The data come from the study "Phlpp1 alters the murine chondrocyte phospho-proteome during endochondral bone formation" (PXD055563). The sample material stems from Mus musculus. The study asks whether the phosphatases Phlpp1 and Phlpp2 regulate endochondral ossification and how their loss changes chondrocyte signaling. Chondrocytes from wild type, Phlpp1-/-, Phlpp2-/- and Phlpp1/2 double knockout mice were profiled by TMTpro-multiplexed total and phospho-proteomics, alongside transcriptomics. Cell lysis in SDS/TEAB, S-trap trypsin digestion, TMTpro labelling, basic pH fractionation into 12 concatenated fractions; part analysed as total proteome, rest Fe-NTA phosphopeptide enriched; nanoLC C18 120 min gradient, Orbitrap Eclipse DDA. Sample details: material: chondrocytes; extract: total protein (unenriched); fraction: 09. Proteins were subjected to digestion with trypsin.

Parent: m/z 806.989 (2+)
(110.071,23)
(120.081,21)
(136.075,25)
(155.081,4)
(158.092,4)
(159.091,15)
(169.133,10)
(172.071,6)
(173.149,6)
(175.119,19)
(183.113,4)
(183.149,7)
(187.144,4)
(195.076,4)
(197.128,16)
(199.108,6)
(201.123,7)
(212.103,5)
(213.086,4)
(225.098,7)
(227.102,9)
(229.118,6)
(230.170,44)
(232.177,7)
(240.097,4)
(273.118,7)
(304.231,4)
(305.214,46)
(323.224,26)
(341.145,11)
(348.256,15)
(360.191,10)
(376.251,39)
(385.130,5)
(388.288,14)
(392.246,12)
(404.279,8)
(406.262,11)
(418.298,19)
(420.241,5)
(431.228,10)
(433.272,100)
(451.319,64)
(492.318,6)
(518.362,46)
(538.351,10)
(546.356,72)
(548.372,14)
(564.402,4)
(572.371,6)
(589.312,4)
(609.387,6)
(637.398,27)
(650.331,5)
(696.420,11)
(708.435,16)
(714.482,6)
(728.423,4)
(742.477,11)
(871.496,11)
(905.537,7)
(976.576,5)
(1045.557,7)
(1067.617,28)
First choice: no reliable match